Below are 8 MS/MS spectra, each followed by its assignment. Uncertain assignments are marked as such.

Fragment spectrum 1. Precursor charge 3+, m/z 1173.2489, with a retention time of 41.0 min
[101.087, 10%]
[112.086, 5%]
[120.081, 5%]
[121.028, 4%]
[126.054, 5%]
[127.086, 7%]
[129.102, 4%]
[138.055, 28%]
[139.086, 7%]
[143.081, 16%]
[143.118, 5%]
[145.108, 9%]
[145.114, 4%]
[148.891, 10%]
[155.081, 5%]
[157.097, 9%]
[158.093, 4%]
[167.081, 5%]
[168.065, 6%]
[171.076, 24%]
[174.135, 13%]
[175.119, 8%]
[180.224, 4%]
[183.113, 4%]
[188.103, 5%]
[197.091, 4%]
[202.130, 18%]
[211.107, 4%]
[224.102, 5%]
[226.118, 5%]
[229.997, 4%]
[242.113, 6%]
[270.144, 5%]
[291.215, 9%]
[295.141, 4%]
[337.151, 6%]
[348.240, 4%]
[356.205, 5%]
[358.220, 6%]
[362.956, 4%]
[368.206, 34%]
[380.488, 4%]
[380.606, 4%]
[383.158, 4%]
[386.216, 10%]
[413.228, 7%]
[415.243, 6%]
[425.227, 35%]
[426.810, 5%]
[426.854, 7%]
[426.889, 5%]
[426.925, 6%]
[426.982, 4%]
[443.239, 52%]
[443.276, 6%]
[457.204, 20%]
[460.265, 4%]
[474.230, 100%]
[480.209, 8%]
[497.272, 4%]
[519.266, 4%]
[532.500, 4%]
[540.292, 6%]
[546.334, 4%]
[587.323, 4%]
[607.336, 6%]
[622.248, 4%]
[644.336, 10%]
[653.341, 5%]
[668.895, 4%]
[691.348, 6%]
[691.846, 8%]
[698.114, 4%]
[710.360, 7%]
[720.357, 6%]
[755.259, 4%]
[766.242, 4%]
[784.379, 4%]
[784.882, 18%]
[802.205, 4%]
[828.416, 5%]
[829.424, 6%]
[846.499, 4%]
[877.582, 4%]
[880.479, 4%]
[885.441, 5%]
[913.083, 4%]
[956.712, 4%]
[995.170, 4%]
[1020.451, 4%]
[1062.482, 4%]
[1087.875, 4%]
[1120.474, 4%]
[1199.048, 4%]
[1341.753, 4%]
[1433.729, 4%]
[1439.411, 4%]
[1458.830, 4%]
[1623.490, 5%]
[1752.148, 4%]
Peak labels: 175.119 y(1) +R, 474.230 y(4) +P[Oxidation]GE, 587.323 y(5) +L, 644.336 y(6) +G, 828.416 y(8) +PS, 885.441 y(9) +G, 202.130 b(1) +[iTRAQ4plex]-G, 386.216 b(3) +PS, 443.239 b(4) +G, 540.292 b(5) +P, 653.341 b(6) +P[Oxidation], 710.360 b(7) +G, 691.348 b(12)(2+), 784.379 b(14)(2+) +GE, 158.093 y(1)-17, 457.204 y(4)-17, 368.206 b(3)-18, 425.227 b(4)-18, 174.135 a(1), 358.220 a(3), 415.243 a(4), 127.086 GP-28 internal, 129.102 GV-28 internal, 143.081 P[Oxidation]G-28 internal, 155.081 GP internal, 157.097 GV internal, 171.076 P[Oxidation]G internal, 183.113 PP[Oxidation]-28 internal, 211.107 PP[Oxidation] internal, 224.102 PSG-18 internal, 226.118 AGP internal, 242.113 PSG internal, 270.144 P[Oxidation]GV internal, 497.272 P[Oxidation]GVVGA internal, 112.086 imm. R-17, 145.108 intact tag, 691.846 b(12)(2+)+i
Leading candidate: [iTRAQ4plex]-GPSGPP[Oxidation]GP[Oxidation]DGNK[iTRAQ4plex]GEP[Oxidation]GVVGAVGTAGPSGPSGLP[Oxidation]GER
Confidence: very weak

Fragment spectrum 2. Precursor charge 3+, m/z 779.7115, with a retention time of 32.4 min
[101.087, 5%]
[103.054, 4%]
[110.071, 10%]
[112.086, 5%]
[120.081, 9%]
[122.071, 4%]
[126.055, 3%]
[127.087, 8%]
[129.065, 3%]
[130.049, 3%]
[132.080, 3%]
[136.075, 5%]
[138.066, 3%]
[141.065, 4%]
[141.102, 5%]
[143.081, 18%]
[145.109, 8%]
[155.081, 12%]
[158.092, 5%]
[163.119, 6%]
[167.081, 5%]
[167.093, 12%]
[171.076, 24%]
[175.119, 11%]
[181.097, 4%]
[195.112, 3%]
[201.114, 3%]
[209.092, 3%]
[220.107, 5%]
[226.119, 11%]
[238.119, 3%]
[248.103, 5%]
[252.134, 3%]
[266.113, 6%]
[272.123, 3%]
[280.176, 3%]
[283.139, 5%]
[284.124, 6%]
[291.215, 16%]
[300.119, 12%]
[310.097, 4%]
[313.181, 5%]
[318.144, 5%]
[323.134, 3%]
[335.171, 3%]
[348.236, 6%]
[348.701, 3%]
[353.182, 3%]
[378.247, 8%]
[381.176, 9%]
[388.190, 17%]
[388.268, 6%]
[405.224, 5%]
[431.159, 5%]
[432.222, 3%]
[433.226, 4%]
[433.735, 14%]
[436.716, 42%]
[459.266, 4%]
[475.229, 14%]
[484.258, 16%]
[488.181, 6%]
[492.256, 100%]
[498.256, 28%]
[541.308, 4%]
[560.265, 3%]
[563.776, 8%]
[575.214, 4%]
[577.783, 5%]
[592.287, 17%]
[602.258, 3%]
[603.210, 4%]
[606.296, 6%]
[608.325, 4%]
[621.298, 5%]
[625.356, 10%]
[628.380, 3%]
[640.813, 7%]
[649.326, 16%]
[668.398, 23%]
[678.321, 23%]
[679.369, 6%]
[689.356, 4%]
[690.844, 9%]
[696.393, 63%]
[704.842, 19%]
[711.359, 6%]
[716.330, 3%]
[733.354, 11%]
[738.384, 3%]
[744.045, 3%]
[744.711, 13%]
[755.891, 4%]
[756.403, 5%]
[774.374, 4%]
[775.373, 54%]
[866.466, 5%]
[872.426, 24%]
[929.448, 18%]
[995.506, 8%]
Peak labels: 175.119 y(1) +R, 492.256 y(4) +P[Oxidation]GF, 621.298 y(5) +E, 678.321 y(6) +G, 775.373 y(7) +P, 388.190 y(7)(2+), 872.426 y(8) +P, 436.716 y(8)(2+), 929.448 y(9) +G, 577.783 y(11)(2+) +PQ, 606.296 y(12)(2+) +G, 625.356 b(5), 313.181 b(5)(2+), 696.393 b(6) +A, 348.701 b(6)(2+), 405.224 b(7)(2+) +P[Oxidation], 866.466 b(8) +G, 433.735 b(8)(2+), 995.506 b(9) +E, 498.256 b(9)(2+), 563.776 b(10)(2+) +M, 592.287 b(11)(2+) +G, 640.813 b(12)(2+) +P, 704.842 b(13)(2+) +Q, 733.354 b(14)(2+) +G, 158.092 y(1)-17, 475.229 y(4)-17, 238.119 y(4)-17(2+), 608.325 b(5)-17, 679.369 b(6)-17, 668.398 a(6), 127.087 GP-28 internal, 129.065 GA internal, 143.081 P[Oxidation]G-28 internal, 155.081 GP internal, 171.076 P[Oxidation]G internal, 195.112 PP internal, 226.119 PQ internal, 252.134 GPP internal, 266.113 PGE-18 internal, 283.139 GPQ internal, 284.124 PGE internal, 300.119 P[Oxidation]GE internal, 318.144 P[Oxidation]GF internal, 381.176 PPGE internal, 431.159 P[Oxidation]GEM internal, 488.181 P[Oxidation]GEMG internal, 112.086 imm. R-17, 120.081 imm. F, 145.109 intact tag
Leading candidate: [iTRAQ4plex]-RGPP[Oxidation]GAP[Oxidation]GEMGPQGPPGEP[Oxidation]GFR
Confidence: moderate

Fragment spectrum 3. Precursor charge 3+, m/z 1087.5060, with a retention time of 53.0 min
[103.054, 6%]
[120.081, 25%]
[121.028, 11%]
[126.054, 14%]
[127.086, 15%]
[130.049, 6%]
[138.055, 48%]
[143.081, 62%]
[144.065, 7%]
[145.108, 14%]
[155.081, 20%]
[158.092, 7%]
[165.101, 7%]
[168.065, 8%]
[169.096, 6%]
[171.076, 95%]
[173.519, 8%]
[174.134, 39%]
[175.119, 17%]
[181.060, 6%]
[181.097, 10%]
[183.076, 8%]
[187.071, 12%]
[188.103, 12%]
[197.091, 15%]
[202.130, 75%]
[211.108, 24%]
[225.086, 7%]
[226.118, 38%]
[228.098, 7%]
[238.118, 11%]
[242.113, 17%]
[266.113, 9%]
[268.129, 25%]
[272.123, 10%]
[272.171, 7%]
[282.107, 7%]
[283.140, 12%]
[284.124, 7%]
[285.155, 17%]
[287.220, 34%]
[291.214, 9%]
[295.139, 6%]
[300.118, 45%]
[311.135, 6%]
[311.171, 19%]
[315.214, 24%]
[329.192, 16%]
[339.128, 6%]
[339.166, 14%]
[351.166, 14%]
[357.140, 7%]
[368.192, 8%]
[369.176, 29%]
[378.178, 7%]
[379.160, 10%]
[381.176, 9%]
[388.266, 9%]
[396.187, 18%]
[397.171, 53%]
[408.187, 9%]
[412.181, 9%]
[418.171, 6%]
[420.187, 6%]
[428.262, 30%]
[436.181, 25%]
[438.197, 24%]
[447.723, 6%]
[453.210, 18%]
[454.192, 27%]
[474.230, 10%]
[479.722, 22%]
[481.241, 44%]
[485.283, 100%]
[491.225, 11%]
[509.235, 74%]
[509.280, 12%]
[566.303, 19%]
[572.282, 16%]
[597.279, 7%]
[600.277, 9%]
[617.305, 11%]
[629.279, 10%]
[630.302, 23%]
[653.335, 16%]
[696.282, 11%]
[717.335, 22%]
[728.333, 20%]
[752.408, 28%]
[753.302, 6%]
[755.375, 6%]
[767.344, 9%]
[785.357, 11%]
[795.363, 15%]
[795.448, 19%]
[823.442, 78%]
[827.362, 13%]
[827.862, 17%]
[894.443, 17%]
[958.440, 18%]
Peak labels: 175.119 y(1) +R, 272.171 y(2) +P, 329.192 y(3) +G, 165.101 y(3)(2+), 630.302 y(6) +GPM[Oxidation], 717.335 y(7) +S, 958.440 y(10) +P[Oxidation]GA, 479.722 y(10)(2+), 629.279 y(13)(2+) +P[Oxidation]GE, 827.362 y(17)(2+), 202.130 b(1) +[iTRAQ4plex]-G, 315.214 b(2) +L, 428.262 b(3) +P[Oxidation], 485.283 b(4) +G, 752.408 b(7) +PP[Oxidation]G, 823.442 b(8) +A, 158.092 y(1)-17, 509.280 y(5)-64, 566.303 y(6)-64, 653.335 y(7)-64, 894.443 y(10)-64, 447.723 y(10)-64(2+), 597.279 y(13)-64(2+), 795.363 y(17)-64(2+), 174.134 a(1), 287.220 a(2), 795.448 a(8), 242.113 P[Oxidation]GA internal, 268.129 P[Oxidation]GP internal, 282.107 P[Oxidation]GE-18 internal, 283.140 GPQ internal, 300.118 P[Oxidation]GE internal, 339.166 PP[Oxidation]GA internal, 357.140 GEP[Oxidation]G internal, 381.176 P[Oxidation]GPP[Oxidation] internal, 396.187 P[Oxidation]GPQ internal, 397.171 PP[Oxidation]GE internal, 412.181 P[Oxidation]GAP[Oxidation]G internal, 438.197 P[Oxidation]GPP[Oxidation]G internal, 453.210 P[Oxidation]GPQG internal, 509.235 P[Oxidation]GPP[Oxidation]GA internal, 600.277 P[Oxidation]GPQGF internal, 120.081 imm. F, 145.108 intact tag, 827.862 y(17)(2+)+i
Leading candidate: [iTRAQ4plex]-GLP[Oxidation]GPP[Oxidation]GAP[Oxidation]GPQGFQGPP[Oxidation]GEP[Oxidation]GEP[Oxidation]GASGPM[Oxidation]GPR
Confidence: very weak

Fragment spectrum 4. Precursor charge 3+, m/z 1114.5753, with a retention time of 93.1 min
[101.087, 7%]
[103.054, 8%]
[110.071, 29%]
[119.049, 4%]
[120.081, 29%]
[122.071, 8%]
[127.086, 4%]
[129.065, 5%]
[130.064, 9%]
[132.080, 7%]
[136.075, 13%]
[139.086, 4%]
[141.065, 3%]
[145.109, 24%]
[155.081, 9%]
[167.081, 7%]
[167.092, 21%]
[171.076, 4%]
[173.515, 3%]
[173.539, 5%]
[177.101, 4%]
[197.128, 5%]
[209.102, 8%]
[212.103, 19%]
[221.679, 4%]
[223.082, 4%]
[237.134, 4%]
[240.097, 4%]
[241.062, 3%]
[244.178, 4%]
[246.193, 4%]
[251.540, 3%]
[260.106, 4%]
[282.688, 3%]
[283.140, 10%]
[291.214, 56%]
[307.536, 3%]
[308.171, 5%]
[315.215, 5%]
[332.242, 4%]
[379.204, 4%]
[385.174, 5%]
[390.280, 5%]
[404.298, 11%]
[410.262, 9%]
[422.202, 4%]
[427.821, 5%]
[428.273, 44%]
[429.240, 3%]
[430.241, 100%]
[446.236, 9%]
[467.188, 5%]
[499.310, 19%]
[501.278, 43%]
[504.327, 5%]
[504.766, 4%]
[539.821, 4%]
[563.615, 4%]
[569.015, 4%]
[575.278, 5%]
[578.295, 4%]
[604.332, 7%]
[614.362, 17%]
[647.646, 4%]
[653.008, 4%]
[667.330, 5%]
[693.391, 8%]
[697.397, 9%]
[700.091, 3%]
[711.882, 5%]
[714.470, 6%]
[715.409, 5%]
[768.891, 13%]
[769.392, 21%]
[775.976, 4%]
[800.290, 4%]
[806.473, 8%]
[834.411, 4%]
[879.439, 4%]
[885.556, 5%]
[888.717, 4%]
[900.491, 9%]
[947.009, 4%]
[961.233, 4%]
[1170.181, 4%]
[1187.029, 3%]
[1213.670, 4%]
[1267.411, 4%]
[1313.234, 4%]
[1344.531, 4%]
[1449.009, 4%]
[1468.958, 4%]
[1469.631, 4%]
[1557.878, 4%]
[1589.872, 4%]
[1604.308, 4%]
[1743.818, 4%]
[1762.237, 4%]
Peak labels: 291.214 y(1) +K[iTRAQ4plex], 428.273 y(2) +H, 499.310 y(3) +A, 693.391 y(4) +H[Carbamidomethyl], 806.473 y(5) +L, 504.766 y(7)(2+) +SD, 244.178 b(1) +[iTRAQ4plex]-V, 315.215 b(2) +A, 430.241 b(3) +D, 501.278 b(4) +A, 614.362 b(5) +L, 715.409 b(6) +T, 900.491 b(8) +NA, 604.332 b(11)(2+) +VAH, 768.891 b(14)(2+) +VDD, 834.411 b(15)(2+) +M, 410.262 y(2)-18, 697.397 b(6)-18, 209.102 AH internal, 212.103 PN internal, 237.134 HV internal, 283.140 PNA internal, 308.171 LH[Carbamidomethyl] internal, 467.188 HVDD internal, 110.071 imm. H, 145.109 intact tag, 769.392 b(14)(2+)+i
Leading candidate: [iTRAQ4plex]-VADALTNAVAHVDDMPNALSALSDLH[Carbamidomethyl]AHK[iTRAQ4plex]
Confidence: strong

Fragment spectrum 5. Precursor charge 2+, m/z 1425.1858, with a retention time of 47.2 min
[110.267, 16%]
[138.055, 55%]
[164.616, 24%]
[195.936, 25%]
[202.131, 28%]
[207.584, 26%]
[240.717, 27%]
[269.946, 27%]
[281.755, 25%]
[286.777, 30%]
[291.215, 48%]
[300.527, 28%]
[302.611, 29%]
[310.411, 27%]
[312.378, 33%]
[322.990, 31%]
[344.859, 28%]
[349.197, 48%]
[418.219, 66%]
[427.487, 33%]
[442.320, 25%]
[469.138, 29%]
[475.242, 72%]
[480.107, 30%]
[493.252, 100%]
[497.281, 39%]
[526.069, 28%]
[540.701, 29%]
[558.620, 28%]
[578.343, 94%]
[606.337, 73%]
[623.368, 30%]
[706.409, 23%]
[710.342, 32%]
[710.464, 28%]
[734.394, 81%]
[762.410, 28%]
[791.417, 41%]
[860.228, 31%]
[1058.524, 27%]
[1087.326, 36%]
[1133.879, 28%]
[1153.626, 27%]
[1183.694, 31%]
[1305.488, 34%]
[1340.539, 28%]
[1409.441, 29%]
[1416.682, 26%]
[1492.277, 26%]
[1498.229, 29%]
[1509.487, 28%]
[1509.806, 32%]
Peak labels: 497.281 y(5), 202.131 b(1) +[iTRAQ4plex]-G, 349.197 b(2) +F, 493.252 b(4) +SG, 606.337 b(5) +L, 734.394 b(6) +Q, 791.417 b(7) +G, 1058.524 b(10) +PP[Oxidation]G, 710.342 y(16)-18(2+), 418.219 b(3)-18, 475.242 b(4)-18, 578.343 a(5), 1416.682 precursor-17(2+)
Leading candidate: [iTRAQ4plex]-GFSGLQGPP[Oxidation]GPP[Oxidation]GSP[Oxidation]GEQGPSGASGPAGPR
Confidence: very weak

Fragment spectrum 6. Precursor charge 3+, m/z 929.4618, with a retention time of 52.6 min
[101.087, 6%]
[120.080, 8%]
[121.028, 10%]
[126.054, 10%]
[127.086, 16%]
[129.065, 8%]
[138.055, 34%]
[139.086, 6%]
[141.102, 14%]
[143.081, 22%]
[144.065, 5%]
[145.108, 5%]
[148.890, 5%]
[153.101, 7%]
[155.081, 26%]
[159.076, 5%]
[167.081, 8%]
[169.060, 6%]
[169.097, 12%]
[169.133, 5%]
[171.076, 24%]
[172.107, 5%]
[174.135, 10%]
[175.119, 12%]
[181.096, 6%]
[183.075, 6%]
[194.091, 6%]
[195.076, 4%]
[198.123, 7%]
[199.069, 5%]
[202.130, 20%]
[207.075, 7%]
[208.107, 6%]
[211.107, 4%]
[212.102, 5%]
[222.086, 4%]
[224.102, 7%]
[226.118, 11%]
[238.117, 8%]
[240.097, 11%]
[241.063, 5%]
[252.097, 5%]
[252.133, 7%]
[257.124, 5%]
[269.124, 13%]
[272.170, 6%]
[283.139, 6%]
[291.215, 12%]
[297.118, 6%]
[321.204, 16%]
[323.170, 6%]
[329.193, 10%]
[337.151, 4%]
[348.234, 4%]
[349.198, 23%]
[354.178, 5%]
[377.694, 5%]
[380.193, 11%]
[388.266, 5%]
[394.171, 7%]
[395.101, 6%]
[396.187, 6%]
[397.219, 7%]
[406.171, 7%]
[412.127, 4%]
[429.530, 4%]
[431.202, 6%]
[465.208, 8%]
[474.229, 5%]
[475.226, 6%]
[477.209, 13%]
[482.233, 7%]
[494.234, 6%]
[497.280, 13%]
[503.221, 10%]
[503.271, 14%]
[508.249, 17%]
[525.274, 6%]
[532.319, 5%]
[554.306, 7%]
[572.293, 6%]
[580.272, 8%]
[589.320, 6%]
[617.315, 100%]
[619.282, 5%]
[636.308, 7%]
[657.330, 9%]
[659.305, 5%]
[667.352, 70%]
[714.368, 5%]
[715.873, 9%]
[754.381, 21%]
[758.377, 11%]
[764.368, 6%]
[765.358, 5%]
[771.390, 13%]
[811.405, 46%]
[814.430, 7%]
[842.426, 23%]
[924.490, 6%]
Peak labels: 175.119 y(1) +R, 272.170 y(2) +P, 329.193 y(3) +G, 497.280 y(5) +PA, 554.306 y(6) +G, 667.352 y(7) +P[Oxidation], 754.381 y(8) +S, 377.694 y(8)(2+), 811.405 y(9) +G, 924.490 y(10) +I, 202.130 b(1) +[iTRAQ4plex]-G, 349.198 b(2) +F, 503.271 b(4) +PG, 617.315 b(5) +N, 714.368 b(6) +P, 771.390 b(7) +G, 842.426 b(8) +A, 758.377 y(17)-18(2+), 174.135 a(1), 321.204 a(2), 589.320 a(5), 814.430 a(8), 127.086 PG-28 internal, 129.065 GA internal, 141.102 PA-28 internal, 143.081 P[Oxidation]G-28 internal, 155.081 PG internal, 169.097 PA internal, 171.076 P[Oxidation]G internal, 212.102 NP internal, 226.118 PGA internal, 252.133 PGP internal, 257.124 QQ internal, 269.124 PGN internal, 283.139 GPAG internal, 323.170 PGPA internal, 354.178 PAGQ internal, 380.193 PGPAG internal, 396.187 PGAP[Oxidation]G internal, 482.233 PAGQQ internal, 494.234 PGNPGA internal, 508.249 PGPAGQ internal, 120.080 imm. F, 145.108 intact tag
Leading candidate: [iTRAQ4plex]-GFPGNPGAP[Oxidation]GSPGPAGQQGAIGSP[Oxidation]GPAGPR
Confidence: very weak
Competing matches: [iTRAQ4plex]-GFPGNPGAPGSP[Oxidation]GPAGQQGAIGSP[Oxidation]GPAGPR - very weak
Localization is not certain.

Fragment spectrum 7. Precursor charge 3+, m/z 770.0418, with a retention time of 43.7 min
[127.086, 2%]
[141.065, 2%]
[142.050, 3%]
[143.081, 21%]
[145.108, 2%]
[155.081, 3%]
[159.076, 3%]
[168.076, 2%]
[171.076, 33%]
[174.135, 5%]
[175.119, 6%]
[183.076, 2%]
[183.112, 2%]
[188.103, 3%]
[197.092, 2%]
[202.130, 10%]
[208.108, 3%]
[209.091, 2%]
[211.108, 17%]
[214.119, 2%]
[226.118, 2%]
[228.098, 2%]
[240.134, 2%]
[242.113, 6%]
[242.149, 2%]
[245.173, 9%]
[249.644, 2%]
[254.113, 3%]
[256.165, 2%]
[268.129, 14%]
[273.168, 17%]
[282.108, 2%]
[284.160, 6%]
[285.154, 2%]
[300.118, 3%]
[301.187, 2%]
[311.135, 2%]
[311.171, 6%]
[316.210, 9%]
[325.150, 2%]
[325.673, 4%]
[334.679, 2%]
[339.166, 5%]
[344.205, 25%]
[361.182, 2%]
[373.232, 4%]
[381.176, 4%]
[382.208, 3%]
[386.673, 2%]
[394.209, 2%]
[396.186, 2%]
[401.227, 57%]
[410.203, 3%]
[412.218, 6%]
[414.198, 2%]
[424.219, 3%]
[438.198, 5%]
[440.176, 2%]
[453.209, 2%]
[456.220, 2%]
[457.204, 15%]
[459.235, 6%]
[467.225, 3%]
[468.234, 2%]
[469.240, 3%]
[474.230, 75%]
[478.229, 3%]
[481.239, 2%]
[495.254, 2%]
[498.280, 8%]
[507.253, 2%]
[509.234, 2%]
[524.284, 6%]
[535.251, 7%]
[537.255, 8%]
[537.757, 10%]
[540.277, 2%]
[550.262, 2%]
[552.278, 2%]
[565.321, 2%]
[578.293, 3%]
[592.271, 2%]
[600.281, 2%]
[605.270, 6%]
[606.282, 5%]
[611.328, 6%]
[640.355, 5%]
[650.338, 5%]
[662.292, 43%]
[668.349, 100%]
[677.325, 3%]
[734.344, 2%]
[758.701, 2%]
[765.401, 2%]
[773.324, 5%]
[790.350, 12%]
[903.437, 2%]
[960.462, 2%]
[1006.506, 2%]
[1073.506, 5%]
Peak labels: 175.119 y(1) +R, 361.182 y(3) +GE, 474.230 y(4) +P[Oxidation], 605.270 y(5) +M, 662.292 y(6) +G, 790.350 y(7) +Q, 903.437 y(8) +L, 960.462 y(9) +G, 1073.506 y(10) +P[Oxidation], 537.255 y(10)(2+), 202.130 b(1) +[iTRAQ4plex]-G, 273.168 b(2) +A, 344.205 b(3) +A, 401.227 b(4) +G, 498.280 b(5) +P, 611.328 b(6) +P[Oxidation], 668.349 b(7) +G, 765.401 b(8) +P, 1006.506 b(11) +P[Oxidation]GA, 456.220 y(4)-18, 457.204 y(4)-17, 773.324 y(7)-17, 386.673 y(7)-18(2+), 650.338 b(7)-18, 174.135 a(1), 245.173 a(2), 316.210 a(3), 373.232 a(4), 640.355 a(7), 127.086 GP-28 internal, 141.065 GT-18 internal, 143.081 AA internal, 155.081 GP internal, 159.076 GT internal, 171.076 P[Oxidation]G internal, 183.112 PP[Oxidation]-28 internal, 211.108 PP[Oxidation] internal, 226.118 AGP internal, 242.113 P[Oxidation]GA internal, 242.149 LQ internal, 268.129 GPP[Oxidation] internal, 282.108 P[Oxidation]GE-18 internal, 284.160 P[Oxidation]GL internal, 300.118 P[Oxidation]GE internal, 325.150 GPP[Oxidation]G internal, 339.166 AGPP[Oxidation] internal, 381.176 P[Oxidation]GPP[Oxidation] internal, 410.203 PP[Oxidation]GAA internal, 412.218 P[Oxidation]GLQ internal, 438.198 P[Oxidation]GPP[Oxidation]G internal, 467.225 PP[Oxidation]GAAG internal, 469.240 P[Oxidation]GLQG internal, 478.229 PP[Oxidation]GPP[Oxidation] internal, 509.234 P[Oxidation]GPP[Oxidation]GA internal, 535.251 PP[Oxidation]GPP[Oxidation]G internal, 600.281 P[Oxidation]GLQGM internal, 145.108 intact tag, 537.757 y(10)(2+)+i
Leading candidate: [iTRAQ4plex]-GAAGPP[Oxidation]GPP[Oxidation]GAAGTP[Oxidation]GLQGMP[Oxidation]GER
Confidence: moderate

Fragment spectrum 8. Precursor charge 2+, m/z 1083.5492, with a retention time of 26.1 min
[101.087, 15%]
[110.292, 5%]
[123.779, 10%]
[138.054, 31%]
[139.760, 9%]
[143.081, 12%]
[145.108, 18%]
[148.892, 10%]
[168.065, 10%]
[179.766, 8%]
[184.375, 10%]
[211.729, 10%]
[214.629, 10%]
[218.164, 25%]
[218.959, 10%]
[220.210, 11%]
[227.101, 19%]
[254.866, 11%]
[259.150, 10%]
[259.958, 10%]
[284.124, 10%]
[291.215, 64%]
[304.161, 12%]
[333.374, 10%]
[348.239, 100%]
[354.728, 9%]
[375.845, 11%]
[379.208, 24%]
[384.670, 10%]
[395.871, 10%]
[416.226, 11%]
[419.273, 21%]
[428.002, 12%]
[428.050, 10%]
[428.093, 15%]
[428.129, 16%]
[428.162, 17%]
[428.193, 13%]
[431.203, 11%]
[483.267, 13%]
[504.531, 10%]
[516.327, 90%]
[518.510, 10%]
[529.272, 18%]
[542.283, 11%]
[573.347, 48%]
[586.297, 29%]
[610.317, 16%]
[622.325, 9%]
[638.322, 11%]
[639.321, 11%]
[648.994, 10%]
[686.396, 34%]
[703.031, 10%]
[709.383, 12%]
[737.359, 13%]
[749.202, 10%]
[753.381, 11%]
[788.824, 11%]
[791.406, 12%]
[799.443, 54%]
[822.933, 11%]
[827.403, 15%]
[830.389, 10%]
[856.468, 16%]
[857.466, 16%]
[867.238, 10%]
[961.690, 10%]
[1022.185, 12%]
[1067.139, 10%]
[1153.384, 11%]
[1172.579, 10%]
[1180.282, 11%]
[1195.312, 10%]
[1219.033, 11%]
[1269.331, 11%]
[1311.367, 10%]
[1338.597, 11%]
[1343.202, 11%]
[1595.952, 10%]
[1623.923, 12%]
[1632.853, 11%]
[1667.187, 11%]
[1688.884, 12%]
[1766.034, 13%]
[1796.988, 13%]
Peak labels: 291.215 y(1) +K[iTRAQ4plex], 348.239 y(2) +G, 419.273 y(3) +A, 516.327 y(4) +P, 573.347 y(5) +G, 686.396 y(6) +P[Oxidation], 799.443 y(7) +P[Oxidation], 856.468 y(8) +G, 416.226 b(3) +[iTRAQ4plex]-TGP[Oxidation], 529.272 b(4) +P[Oxidation], 586.297 b(5) +G, 827.403 b(8) +PSG, 218.164 a(1), 284.124 GP[Oxidation]P[Oxidation] internal, 145.108 intact tag, 857.466 y(8)+i
Leading candidate: [iTRAQ4plex]-TGP[Oxidation]P[Oxidation]GPSGISGP[Oxidation]P[Oxidation]GP[Oxidation]P[Oxidation]GPAGK[iTRAQ4plex]
Confidence: moderate

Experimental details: The sample analysed here came from Homo sapiens. Recorded for this sample: material: brain vessel tissue; groups in itraq mix: control and three intracranial aneurysm subgroups (pooled). The digest was prepared with trypsin. Mass spectrometer: LTQ Orbitrap. Fragmentation method: HCD.